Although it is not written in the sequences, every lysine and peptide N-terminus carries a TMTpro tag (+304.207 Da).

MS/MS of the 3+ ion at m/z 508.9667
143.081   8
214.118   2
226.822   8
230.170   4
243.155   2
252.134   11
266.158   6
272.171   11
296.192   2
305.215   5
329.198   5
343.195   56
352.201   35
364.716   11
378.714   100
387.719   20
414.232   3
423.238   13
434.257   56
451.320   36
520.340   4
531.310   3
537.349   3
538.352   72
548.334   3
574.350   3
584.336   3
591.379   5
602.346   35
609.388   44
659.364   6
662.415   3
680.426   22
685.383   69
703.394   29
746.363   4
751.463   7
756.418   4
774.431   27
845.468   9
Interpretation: EPATAAAASK
Confidence: firm, 99%
Modified residues: only the fixed ones; Calculated mass: 1523.8805 Da; Precursor mass error: -1.4 ppm; Bonds covered: 9 of 9; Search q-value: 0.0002; Protein: Putative transcriptional regulator (Bd3101, Q6MIQ0); Residues: 144-153; Species: Bdellovibrio bacteriovorus; Neutral mass: 1523.878 Da
Peak annotations: 538.352 = y2+, 685.383 = b4-H2O+, 434.257 = b1+, 609.388 = y3+, 451.320 = y1+, 602.346 = b3+, 703.394 = b4+, 774.431 = b5+, 680.426 = y4+, 845.468 = b6+, 143.081 = int(AA), 751.463 = y5+, 305.215 = cleaved tag, 591.379 = y3-H2O+, 756.418 = b5-H2O+, 520.340 = y2-H2O+, 662.415 = y4-H2O+, 584.336 = b3-H2O+, 531.310 = b2+, 574.350 = a3+, 296.192 = y3-H2O++, 214.118 = int(AAA)

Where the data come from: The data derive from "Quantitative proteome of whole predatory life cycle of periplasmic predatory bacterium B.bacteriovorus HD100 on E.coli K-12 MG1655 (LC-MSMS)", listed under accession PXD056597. Source organism: Bdellovibrio bacteriovorus HD100. Experimental condition: strain: HD100 and K-12 MG1655; material: cell pellet; genotype: wild type; medium: Ca/HEPES buffer. The protease used was trypsin. Source instrument: Orbitrap Fusion Lumos.